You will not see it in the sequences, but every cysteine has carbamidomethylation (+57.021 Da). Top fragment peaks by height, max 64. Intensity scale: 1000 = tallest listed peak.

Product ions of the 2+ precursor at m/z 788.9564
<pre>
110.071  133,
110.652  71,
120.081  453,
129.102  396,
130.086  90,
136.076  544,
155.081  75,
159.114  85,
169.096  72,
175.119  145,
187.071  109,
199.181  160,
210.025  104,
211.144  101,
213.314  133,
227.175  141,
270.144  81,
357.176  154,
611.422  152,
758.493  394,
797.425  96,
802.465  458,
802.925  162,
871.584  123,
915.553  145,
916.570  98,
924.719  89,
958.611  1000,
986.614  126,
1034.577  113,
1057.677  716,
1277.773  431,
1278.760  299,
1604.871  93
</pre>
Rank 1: DALGYVSLFPLLLR
Reliability: high, 99%
PTMs: none
Theoretical neutral mass: 1575.9025 Da
Mass error: -2.7 ppm
Matched intensity: 61%
From protein: Mannosyl-oligosaccharide glucosidase (MOGS, Q13724)
Observed mass: 1575.898 Da
Peaks accounted for:
mz,ion
120.081,imm(F)
136.076,imm(Y)
175.119,y1+
187.071,b2+
199.181,LL-CO internal
211.144,PL internal
227.175,LL internal
357.176,b4+
611.422,y5+
758.493,y6+
871.584,y7+
958.611,y8+
1057.677,y9+
1277.773,y11+

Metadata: Species sampled: Homo sapiens. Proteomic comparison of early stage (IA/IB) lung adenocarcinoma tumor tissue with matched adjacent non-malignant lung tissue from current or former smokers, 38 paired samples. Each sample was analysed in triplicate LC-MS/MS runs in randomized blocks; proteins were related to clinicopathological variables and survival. The spectra were recorded with HCD fragmentation.